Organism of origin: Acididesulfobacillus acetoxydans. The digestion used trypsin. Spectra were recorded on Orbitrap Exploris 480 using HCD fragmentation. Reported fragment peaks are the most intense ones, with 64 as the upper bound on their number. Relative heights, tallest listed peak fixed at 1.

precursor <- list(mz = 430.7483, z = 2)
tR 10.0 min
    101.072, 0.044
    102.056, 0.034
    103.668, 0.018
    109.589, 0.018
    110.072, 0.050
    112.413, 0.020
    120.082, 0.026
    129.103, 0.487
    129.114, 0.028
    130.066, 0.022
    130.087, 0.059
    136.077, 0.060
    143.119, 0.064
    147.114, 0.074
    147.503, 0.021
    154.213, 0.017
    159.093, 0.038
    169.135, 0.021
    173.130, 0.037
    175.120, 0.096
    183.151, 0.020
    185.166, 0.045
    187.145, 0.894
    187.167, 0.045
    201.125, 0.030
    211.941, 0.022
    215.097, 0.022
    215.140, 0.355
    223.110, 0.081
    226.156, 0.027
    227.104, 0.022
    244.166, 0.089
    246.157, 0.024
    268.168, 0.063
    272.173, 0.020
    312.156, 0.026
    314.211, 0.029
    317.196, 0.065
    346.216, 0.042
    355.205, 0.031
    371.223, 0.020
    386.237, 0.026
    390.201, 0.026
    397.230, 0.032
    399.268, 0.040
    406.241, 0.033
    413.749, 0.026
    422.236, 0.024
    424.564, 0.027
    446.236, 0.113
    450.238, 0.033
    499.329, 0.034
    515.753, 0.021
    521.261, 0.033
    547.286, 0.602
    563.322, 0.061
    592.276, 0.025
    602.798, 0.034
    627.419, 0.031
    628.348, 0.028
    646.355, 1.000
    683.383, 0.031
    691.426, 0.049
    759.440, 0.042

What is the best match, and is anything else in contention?
1. TLVTEAAR 99%

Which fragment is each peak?
102.056 is E immonium | 129.114 is R immonium | 173.130 is int(VT-28) | 175.120 is y1 | 187.145 is a2 | 201.125 is int(VT) | 215.140 is b2 | 246.157 is y2 | 314.211 is b3 | 317.196 is y3 | 422.236 is prec-17^2 | 446.236 is y4 | 547.286 is y5 | 628.348 is y6-18 | 646.355 is y6 | 759.440 is y7

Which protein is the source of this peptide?
Aldehyde oxidase and xanthine dehydrogenase, a/b hammerhead domain protein (DEACI_0286, A0A8S0WR06), residues 207 to 214.

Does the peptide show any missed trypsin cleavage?
None.